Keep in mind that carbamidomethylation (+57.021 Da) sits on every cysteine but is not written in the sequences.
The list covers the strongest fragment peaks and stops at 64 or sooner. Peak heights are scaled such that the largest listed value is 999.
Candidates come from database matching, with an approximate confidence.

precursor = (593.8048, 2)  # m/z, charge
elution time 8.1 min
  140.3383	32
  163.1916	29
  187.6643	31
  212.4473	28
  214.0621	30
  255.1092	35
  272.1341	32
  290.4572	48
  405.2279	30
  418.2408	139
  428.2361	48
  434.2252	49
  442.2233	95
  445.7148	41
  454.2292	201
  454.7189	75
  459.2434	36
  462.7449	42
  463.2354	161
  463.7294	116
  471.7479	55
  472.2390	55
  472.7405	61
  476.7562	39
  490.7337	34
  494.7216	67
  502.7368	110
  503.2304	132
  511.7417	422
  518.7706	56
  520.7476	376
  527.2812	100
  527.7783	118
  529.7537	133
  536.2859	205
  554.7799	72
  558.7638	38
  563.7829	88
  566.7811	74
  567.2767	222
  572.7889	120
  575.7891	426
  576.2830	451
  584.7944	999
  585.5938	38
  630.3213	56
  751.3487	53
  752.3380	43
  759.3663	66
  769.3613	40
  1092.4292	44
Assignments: 418.2408 -> y3 | 630.3213 -> y5 | 759.3663 -> y6 | 536.2859 -> y8^2 | 272.1341 -> b2 | 428.2361 -> b3 | 769.3613 -> b6 | 463.2354 -> b7^2 | 520.7476 -> b8^2 | 527.2812 -> y8-H2O^2 | 527.7783 -> y8-NH3^2 | 255.1092 -> b2-NH3 | 751.3487 -> b6-H2O | 752.3380 -> b6-NH3 | 454.2292 -> b7-H2O^2 | 454.7189 -> b7-NH3^2 | 511.7417 -> b8-H2O^2 | 584.7944 -> precursor-H2O^2
Match: DRREPDRDK
Certainty: probable, 90%
Chemical formula: C46H79N19O18
Matched intensity: 52%
Organism: Trichoplusia ni
Observed mass: 1185.595 Da

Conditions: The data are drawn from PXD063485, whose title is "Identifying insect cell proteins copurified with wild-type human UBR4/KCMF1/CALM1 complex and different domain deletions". Origin (species): Trichoplusia ni. Cleaved with trypsin. Acquisition details: instrument Orbitrap Exploris 480, fragmentation HCD.